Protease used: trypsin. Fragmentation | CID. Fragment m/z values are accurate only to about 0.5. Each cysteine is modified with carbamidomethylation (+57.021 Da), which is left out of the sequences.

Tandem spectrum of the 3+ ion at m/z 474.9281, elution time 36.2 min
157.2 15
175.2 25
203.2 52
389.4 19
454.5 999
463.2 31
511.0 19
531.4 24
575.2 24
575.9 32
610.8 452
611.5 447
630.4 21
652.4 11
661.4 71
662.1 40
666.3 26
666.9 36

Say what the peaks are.
y4 531.4
y5 +V 630.4
y9++ 575.2
y10++ +A 610.8
y11++ +T 661.4
b2 +TT 203.2
a2 175.2

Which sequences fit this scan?
TTAENEFVMLK[+6.0201]K[+6.0201]
Reliability: confident
Competing matches: nothing close